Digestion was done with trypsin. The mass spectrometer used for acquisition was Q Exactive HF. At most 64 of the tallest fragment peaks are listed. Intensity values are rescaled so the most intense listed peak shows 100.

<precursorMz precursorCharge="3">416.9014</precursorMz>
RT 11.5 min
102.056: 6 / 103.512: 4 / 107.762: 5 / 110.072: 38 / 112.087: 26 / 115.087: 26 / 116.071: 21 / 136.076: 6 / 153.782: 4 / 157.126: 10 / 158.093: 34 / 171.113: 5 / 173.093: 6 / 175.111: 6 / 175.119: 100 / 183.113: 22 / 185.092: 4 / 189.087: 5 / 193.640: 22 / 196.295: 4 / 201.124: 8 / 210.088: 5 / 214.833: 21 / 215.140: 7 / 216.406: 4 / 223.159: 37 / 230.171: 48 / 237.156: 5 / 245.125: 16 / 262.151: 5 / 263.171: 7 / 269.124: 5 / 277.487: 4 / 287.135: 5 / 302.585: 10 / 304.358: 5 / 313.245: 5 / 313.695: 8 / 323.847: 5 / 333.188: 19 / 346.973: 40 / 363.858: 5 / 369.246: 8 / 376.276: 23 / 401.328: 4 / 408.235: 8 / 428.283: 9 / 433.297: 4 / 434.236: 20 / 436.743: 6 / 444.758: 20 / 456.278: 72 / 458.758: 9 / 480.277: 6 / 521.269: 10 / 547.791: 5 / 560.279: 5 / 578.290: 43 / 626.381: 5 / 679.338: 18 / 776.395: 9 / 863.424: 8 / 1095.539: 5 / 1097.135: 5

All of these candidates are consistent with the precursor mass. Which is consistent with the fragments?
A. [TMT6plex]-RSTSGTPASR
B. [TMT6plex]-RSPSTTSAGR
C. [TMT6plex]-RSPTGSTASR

Answer C: [TMT6plex]-RSPTGSTASR.

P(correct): 0.99
Interpreted peaks: {"175.119": "y(1)", "262.151": "y(2)", "333.188": "y(3)", "434.236": "y(4)", "521.269": "y(5)", "578.290": "y(6)", "679.338": "y(7)", "776.395": "y(8)", "863.424": "y(9)", "193.640": "b(1)++", "237.156": "b(2)++", "408.235": "b(6)++", "458.758": "b(7)++", "158.093": "y(1)-NH3", "245.125": "y(2)-NH3", "560.279": "y(6)-H2O", "456.278": "b(2)-NH3", "173.093": "TA internal", "185.092": "SP internal", "189.087": "ST internal", "112.087": "Imm-R-NH3", "230.171": "intact tag"}